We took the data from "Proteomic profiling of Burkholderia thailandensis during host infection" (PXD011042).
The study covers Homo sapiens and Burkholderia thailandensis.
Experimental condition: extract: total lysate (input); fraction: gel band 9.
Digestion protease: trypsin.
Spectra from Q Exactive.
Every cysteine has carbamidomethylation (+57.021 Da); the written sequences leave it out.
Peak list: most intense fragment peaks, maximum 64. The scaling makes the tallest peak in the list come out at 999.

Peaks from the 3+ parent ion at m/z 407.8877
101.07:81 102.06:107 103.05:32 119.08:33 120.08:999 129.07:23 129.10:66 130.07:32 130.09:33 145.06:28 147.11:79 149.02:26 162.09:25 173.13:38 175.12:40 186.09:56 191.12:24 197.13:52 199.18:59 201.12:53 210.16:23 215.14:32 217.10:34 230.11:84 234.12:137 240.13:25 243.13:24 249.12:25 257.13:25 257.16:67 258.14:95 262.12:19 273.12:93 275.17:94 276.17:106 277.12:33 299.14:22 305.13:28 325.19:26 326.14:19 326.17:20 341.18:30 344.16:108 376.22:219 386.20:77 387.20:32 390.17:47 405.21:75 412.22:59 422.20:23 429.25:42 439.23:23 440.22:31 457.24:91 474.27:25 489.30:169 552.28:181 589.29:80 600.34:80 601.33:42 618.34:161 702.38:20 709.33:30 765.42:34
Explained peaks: y1 = 147.11, y2 = 275.17, y3 = 376.22, y4 = 489.30, y5 = 618.34, y6 = 765.42, y9^3 = 341.18, b2 = 201.12, b3 = 258.14, b4 = 386.20, b5 = 457.24, y1-18 = 129.10, y1-17 = 130.09, y2-18 = 257.16, y5-18 = 600.34, b3-18 = 240.13, b5-18 = 439.23, b5-17 = 440.22, a2 = 173.13, a5 = 429.25, internal-SG = 145.06, internal-GQ = 186.09, internal-IT-18 = 197.13, internal-IT = 215.14, internal-TQ = 230.11, internal-EI = 243.13, internal-FE-28 = 249.12, internal-GQA = 257.13, internal-SGQ = 273.12, internal-FE = 277.12, internal-SGQA = 344.16, imm Q = 101.07, imm E = 102.06, imm F = 120.08
ID: LSGQAFEITQK
ID confidence: 99%
Could also be: n/a
Modified residues: none; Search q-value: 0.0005; Observed mass: 1220.641 Da; Residues whose order the peaks leave open: L1-S2